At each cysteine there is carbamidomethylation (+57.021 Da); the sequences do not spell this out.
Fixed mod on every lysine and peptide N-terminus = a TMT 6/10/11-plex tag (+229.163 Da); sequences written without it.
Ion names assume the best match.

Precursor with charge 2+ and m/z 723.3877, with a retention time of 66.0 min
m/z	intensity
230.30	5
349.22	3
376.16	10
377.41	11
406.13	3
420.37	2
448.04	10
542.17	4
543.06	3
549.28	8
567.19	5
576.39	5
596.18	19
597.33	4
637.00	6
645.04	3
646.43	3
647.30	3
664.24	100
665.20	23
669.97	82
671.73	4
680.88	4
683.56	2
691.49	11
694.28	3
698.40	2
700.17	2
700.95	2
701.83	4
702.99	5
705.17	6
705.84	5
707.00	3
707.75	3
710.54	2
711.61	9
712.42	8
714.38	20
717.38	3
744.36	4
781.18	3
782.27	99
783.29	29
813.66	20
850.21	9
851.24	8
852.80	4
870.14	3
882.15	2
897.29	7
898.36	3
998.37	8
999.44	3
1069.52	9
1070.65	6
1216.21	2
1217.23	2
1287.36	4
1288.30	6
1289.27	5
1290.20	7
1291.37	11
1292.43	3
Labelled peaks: 349.22 -> a1, 376.16 -> y1, 377.41 -> b1, 448.04 -> b2, 549.28 -> b3, 596.18 -> y3, 597.33 -> y3 13C, 664.24 -> b4, 665.20 -> b4 13C, 714.38 -> precursor-H2O++, 782.27 -> y5, 783.29 -> y5 13C, 850.21 -> b6, 897.29 -> y6, 898.36 -> y6 13C, 998.37 -> y7, 999.44 -> y7 13C, 1069.52 -> y8, 1070.65 -> y8 13C
Top hit: FATDGEGYK [99%]
Precursor mass error: +0.3 ppm; Bonds covered: 6 of 8; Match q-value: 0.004; Residues whose order the peaks leave open: G5-E6, G7-Y8

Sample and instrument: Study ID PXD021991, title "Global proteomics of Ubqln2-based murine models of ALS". Organisms in this study: Homo sapiens and Mus musculus. Recorded for this sample: material: hippocampus; tmt channels: Ubqln2 knockout and wild type littermates mixed; method: TMT10-plex SPS-MS3, Orbitrap Fusion; fraction: 6. Digest: trypsin. Ions fragmented via CID. Low-resolution MS/MS; allow 0.5 m/z on fragment masses.